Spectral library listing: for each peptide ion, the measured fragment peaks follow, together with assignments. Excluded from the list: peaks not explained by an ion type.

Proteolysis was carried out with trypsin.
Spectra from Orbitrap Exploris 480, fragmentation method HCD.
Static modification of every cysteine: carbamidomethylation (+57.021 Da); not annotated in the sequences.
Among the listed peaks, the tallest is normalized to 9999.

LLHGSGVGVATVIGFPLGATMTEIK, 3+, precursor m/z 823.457
```text
m/z 1060.569 (I 9999) "y10"
m/z 974.541 (I 4836) "b11-H2O"
m/z 120.081 (I 4733) "immonium F"
m/z 487.774 (I 4687) "b11-H2O^2"
m/z 850.433 (I 4116) "y8"
m/z 1264.659 (I 3933) "y12"
m/z 530.789 (I 2929) "y10^2"
m/z 820.467 (I 2927) "b9"
m/z 992.551 (I 2739) "b11"
m/z 721.398 (I 2527) "b8"
m/z 1091.622 (I 2242) "b12"
m/z 891.504 (I 2207) "b10"
m/z 183.149 (I 1952) "int(PL-CO)"
m/z 537.308 (I 1919) "b12-H2O^2"
m/z 1073.610 (I 1732) "b12-H2O"
m/z 963.517 (I 1654) "y9"
m/z 496.779 (I 1628) "b11^2"
m/z 664.377 (I 1527) "b7"
m/z 1377.745 (I 1470) "y13"
m/z 722.379 (I 1456) "y6"
m/z 1261.727 (I 1438) "b14"
m/z 410.737 (I 1277) "b9^2"
m/z 1207.637 (I 1257) "y11"
m/z 129.102 (I 1105) "y1-H2O"
m/z 490.287 (I 1025) "y4"
m/z 446.255 (I 948) "b10^2"
m/z 211.144 (I 846) "int(PL)"
m/z 1408.794 (I 754) "b15"
m/z 147.113 (I 751) "y1"
m/z 621.327 (I 738) "y5"
m/z 793.406 (I 707) "y7"
m/z 339.202 (I 699) "int(PLGA)"
m/z 260.197 (I 621) "y2"
m/z 1042.558 (I 589) "y10-H2O"
m/z 110.071 (I 537) "immonium H"
m/z 1204.705 (I 524) "b13"
m/z 604.322 (I 516) "y11^2"
m/z 268.166 (I 514) "int(PLG)"
m/z 364.234 (I 514) "b3"
m/z 173.128 (I 480) "int(TV-CO)"
m/z 171.113 (I 423) "int(VA)"
m/z 571.288 (I 402) "int(PLGATM)"
m/z 201.123 (I 392) "int(TV)"
```
Confidence in the match: confident, 99%

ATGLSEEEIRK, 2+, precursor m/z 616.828
```text
m/z 890.457 (I 9999) "y7"
m/z 1060.564 (I 4371) "y9"
m/z 212.103 (I 4177) "b3-H2O"
m/z 129.102 (I 4161) "y1-H2O"
m/z 803.425 (I 2632) "y6"
m/z 530.786 (I 2511) "y9^2"
m/z 145.097 (I 2463) "a2"
m/z 674.383 (I 2410) "y5"
m/z 147.113 (I 2251) "y1"
m/z 230.114 (I 1921) "b3"
m/z 173.092 (I 1873) "b2"
m/z 143.118 (I 1856) "int(GL-CO)"
m/z 315.203 (I 1605) "a4"
m/z 581.309 (I 1465) "y10^2"
m/z 445.732 (I 1318) "y7^2"
m/z 130.086 (I 1246) "y1-NH3"
m/z 258.145 (I 1237) "int(GLS)"
m/z 545.342 (I 1090) "y4"
m/z 201.123 (I 1058) "int(LS)"
m/z 155.081 (I 1014) "b2-H2O"
m/z 416.298 (I 975) "y3"
m/z 1003.536 (I 942) "y8"
m/z 303.214 (I 927) "y2"
m/z 171.113 (I 846) "int(GL)"
m/z 872.445 (I 746) "y7-H2O"
m/z 343.198 (I 719) "b4"
m/z 112.087 (I 601) "immonium R-NH3"
```
Confidence in the match: confident, 99%

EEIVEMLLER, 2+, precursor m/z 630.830
```text
m/z 790.412 (I 9999) "y6"
m/z 889.480 (I 7983) "y7"
m/z 259.093 (I 5649) "b2"
m/z 661.370 (I 5146) "y5"
m/z 1002.564 (I 3159) "y8"
m/z 231.098 (I 2649) "a2"
m/z 530.329 (I 2293) "y4"
m/z 175.119 (I 2084) "y1"
m/z 241.082 (I 1909) "b2-H2O"
m/z 354.166 (I 1830) "b3-H2O"
m/z 417.245 (I 1655) "y3"
m/z 229.118 (I 1597) "int(VE)"
m/z 185.165 (I 1304) "int(IV-CO)"
m/z 372.176 (I 1271) "b3"
m/z 772.404 (I 1083) "y6-H2O"
m/z 201.123 (I 984) "int(VE-CO)"
m/z 304.162 (I 864) "y2"
m/z 453.235 (I 759) "b4-H2O"
m/z 213.160 (I 623) "int(IV)"
m/z 243.134 (I 524) "int(EI)"
m/z 215.139 (I 456) "int(EI-CO)"
m/z 582.277 (I 421) "b5-H2O"
m/z 360.158 (I 413) "int(VEM)"
m/z 356.163 (I 381) "int(EML-H2O)"
m/z 400.219 (I 375) "y3-NH3"
m/z 473.242 (I 370) "int(IVEM)"
m/z 342.202 (I 363) "int(EIV)"
m/z 374.173 (I 350) "int(EML)"
m/z 471.245 (I 289) "b4"
m/z 487.258 (I 280) "int(EMLL)"
m/z 245.132 (I 273) "int(ML)"
m/z 261.090 (I 268) "int(EM)"
```
Confidence in the match: confident, 99%